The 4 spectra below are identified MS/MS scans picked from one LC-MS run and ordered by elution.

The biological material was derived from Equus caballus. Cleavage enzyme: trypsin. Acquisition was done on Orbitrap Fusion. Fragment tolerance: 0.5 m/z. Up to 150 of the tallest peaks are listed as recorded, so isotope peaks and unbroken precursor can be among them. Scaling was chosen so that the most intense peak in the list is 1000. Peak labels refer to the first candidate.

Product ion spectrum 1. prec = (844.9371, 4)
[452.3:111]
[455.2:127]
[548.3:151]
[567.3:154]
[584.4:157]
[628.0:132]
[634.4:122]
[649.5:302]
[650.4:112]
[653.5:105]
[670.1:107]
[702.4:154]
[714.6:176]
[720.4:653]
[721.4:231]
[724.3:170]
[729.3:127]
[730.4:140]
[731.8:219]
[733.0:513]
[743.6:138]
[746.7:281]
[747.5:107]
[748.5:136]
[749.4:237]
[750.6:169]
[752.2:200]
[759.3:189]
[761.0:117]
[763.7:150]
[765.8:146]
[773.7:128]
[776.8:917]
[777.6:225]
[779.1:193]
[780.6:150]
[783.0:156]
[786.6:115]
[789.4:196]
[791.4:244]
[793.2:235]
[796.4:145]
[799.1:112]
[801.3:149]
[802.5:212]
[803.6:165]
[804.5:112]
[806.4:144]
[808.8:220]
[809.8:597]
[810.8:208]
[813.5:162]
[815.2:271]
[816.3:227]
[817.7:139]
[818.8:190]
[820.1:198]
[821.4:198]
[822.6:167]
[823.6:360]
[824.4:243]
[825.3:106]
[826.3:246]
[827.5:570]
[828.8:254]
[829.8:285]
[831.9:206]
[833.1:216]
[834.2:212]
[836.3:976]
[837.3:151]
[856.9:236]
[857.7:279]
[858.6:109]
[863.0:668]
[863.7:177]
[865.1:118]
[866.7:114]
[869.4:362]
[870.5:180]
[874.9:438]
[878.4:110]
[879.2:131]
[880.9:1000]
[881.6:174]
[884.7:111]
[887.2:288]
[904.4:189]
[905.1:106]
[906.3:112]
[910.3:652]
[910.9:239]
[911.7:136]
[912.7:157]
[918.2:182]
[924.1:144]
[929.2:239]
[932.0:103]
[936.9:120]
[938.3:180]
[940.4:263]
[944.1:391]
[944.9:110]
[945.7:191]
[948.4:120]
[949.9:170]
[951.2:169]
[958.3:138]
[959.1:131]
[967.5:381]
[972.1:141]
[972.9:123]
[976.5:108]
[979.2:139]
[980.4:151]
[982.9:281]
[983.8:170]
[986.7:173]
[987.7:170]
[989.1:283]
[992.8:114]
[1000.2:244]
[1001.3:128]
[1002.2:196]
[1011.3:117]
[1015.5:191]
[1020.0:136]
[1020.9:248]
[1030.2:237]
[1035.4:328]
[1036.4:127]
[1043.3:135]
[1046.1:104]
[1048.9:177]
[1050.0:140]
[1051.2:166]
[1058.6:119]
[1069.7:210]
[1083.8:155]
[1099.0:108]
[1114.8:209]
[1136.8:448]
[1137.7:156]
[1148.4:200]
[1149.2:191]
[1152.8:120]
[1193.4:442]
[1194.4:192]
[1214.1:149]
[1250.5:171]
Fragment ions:
y5+ 548.3
y6+ 649.5
y7+ 720.4
y8+ 791.4
y9+ 878.4
b9+ 976.5
b20++ 1136.8
b21++ 1193.4
b23+++ 863.0
b25+++ 910.3
b26+++ 944.1
y6+ 13C 650.4
y7+ 13C 721.4
Proposed sequence: GIEILTDM(+15.99)SRPVELSDRETLLNSAATSLNSK (confidence 99%)
Error: +0.0 ppm
Bond coverage: 8 of 30

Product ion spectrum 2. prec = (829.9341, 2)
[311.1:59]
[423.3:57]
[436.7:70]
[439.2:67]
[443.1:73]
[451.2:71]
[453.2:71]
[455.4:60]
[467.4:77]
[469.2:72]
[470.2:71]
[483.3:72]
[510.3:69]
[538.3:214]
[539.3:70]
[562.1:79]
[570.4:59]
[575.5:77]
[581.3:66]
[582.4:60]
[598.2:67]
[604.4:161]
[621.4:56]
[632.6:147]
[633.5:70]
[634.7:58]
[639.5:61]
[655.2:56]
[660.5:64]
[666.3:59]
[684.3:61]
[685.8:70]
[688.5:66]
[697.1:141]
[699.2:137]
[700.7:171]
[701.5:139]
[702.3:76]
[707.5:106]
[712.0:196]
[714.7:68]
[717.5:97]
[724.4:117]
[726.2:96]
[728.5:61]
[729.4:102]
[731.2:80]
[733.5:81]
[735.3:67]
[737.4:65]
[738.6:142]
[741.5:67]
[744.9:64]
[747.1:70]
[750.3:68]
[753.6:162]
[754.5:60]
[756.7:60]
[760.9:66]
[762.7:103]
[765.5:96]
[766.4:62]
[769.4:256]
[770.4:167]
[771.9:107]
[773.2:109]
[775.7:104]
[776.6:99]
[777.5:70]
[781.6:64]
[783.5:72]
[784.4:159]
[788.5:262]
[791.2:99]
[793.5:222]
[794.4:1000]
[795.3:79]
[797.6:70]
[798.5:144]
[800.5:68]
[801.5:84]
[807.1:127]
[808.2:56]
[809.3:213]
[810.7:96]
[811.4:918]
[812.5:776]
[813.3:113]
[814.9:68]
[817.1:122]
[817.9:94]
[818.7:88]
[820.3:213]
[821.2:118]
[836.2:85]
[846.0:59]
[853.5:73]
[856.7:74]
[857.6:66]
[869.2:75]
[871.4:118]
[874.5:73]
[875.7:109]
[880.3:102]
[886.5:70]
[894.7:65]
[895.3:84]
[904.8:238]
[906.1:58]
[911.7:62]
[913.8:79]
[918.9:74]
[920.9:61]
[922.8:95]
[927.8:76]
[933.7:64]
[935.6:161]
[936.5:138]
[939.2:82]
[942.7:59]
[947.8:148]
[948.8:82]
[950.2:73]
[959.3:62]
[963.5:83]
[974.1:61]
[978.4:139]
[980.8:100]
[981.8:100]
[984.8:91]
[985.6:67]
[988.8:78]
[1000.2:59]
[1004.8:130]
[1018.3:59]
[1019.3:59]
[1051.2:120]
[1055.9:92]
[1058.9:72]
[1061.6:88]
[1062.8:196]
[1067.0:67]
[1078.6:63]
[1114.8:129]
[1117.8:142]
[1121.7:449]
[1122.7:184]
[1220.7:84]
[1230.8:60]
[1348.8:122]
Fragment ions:
y7+ 701.5
y8+ 788.5
y9+ 935.6
y10+ 1121.7
y11+ 1220.7
y12+ 1348.8
b2+ 311.1
b3+ 439.2
b4+ 538.3
b5+ 724.4
b6+ 871.4
b6-H2O+ 853.5
a4+ 510.3
b4+ 13C 539.3
y7+ 13C 702.3
y10+ 13C 1122.7
Proposed sequence: YM(+15.99)QVWFSGLTGLLK (confidence 90%)
Error: -0.1 ppm
Bond coverage: 6 of 13

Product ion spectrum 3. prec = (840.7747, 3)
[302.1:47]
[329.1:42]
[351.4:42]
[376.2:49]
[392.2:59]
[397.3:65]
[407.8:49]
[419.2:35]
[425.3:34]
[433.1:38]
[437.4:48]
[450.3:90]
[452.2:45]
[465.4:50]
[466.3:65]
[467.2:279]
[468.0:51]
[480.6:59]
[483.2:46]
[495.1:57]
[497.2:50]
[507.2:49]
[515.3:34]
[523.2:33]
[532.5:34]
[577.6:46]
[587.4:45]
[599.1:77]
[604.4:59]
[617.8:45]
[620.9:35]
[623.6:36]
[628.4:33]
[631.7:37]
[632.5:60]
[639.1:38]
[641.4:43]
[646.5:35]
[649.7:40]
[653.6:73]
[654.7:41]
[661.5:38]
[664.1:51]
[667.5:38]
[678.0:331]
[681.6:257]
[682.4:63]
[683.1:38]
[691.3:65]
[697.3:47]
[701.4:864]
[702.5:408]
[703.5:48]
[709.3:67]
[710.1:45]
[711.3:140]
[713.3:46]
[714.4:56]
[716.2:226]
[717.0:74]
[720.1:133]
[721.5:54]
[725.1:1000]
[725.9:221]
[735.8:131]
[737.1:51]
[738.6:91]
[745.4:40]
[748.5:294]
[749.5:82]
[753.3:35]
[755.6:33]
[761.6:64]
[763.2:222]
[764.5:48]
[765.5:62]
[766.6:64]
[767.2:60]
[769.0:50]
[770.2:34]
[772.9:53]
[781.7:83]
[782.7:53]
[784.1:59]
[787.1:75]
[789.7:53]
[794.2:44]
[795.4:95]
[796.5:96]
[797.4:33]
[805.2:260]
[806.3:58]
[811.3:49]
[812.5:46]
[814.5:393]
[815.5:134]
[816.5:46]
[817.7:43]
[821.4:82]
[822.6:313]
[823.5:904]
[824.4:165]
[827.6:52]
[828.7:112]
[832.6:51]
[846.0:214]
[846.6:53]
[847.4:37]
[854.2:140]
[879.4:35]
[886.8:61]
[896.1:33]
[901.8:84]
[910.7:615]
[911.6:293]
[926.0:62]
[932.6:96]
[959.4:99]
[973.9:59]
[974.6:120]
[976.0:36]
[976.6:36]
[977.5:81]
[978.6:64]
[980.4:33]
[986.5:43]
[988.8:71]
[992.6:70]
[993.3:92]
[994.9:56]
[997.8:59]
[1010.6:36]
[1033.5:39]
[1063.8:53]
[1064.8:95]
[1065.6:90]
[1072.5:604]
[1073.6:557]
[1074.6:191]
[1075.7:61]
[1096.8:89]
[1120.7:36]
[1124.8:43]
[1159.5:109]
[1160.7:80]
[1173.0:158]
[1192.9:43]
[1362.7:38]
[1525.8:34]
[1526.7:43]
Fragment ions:
y3+ 329.1
y6+ 604.4
y7+ 701.4
y8+ 814.5
y9+ 977.5
y13++ 681.6
y14++ 725.1
y15++ 781.7
b3+ 376.2
b10+ 1072.5
b11+ 1159.5
b16++ 854.2
b17++ 910.7
b21++ 1096.8
y8-H2O+ 796.5
b14-H2O++ 720.1
b17-H2O++ or y17++ 901.8
y10+ or y21-NH3++ 1064.8
y7+ 13C 702.5
y8+ 13C 815.5
y9+ 13C 978.6
b11+ 13C 1160.7
Proposed sequence: FLDPTGSQLISPSLSYLPFGAGPR (confidence 99%)
Error: -1.5 ppm
Bond coverage: 9 of 23

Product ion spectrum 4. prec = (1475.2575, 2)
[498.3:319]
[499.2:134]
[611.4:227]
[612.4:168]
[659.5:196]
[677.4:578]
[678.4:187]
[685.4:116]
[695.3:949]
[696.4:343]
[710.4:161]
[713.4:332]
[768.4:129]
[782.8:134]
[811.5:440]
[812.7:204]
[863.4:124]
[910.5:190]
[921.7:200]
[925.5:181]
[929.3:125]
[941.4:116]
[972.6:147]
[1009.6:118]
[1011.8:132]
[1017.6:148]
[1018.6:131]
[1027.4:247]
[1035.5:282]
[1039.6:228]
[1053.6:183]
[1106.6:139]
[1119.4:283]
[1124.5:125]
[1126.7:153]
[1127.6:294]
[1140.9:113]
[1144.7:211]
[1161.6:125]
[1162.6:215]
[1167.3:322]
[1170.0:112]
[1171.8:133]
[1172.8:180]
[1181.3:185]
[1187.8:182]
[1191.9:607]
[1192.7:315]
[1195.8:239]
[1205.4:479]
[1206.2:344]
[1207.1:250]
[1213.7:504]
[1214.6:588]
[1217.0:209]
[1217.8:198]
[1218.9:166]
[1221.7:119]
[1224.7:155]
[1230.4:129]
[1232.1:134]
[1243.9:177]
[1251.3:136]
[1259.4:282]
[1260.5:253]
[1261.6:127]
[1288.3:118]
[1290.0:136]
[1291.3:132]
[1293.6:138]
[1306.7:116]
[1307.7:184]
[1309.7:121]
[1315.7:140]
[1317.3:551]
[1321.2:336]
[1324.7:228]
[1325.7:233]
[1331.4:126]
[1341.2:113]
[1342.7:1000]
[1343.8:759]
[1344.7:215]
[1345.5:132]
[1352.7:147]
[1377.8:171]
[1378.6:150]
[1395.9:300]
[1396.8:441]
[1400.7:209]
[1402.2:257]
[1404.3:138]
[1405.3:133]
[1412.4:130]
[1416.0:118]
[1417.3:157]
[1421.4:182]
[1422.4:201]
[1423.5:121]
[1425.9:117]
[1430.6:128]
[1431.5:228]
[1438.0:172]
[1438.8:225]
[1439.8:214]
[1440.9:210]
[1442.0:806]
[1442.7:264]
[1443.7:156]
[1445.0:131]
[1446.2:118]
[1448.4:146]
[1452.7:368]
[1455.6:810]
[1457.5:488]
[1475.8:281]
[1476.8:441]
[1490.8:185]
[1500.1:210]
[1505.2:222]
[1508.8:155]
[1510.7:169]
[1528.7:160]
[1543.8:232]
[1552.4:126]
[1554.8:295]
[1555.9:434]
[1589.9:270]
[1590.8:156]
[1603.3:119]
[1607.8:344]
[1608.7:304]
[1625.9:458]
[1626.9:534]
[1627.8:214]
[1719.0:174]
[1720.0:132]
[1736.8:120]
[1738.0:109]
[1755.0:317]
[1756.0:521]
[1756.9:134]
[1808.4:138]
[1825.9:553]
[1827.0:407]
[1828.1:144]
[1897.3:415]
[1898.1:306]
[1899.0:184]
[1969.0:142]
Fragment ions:
y4+ 498.3
y5+ 611.4
y6+ 710.4
y7+ 811.5
y8+ 910.5
y9+ 1039.6
y10+ 1126.7
y11+ 1213.7
y12+ 1342.7
y13+ 1442.0
y14+ 1554.8
y15+ 1625.9
y16+ 1755.0
y17+ 1825.9
y18+ 1897.3
y22++ 1119.4
b8+ 713.4
b10+ 925.5
b12+ 1053.6
b13+ 1124.5
b15+ 1324.7
b16+ 1395.9
b17+ 1508.8
b18+ 1607.8
y12-NH3+ 1325.7
b8-H2O+ 695.3
b12-H2O+ 1035.5
b13-H2O+ 1106.6
b15-H2O+ 1306.7
b16-H2O+ 1377.8
b17-H2O+ 1490.8
b18-H2O+ 1589.9
b19-H2O+ 1719.0
a8+ 685.4
b14+ or y11-H2O+ 1195.8
b8-H2O+ 13C 696.4
y7+ 13C 812.7
y12+ 13C 1343.8
b16-H2O+ 13C 1378.6
b18-H2O+ 13C 1590.8
b18+ 13C 1608.7
y15+ 13C 1626.9
b19-H2O+ 13C 1720.0
y17+ 13C 1827.0
y18+ 13C 1898.1
Proposed sequence: TGPAATTLPDGAAAEALVESSEVTVIGFFK (confidence 99%)
Error: -0.5 ppm
Bond coverage: 17 of 29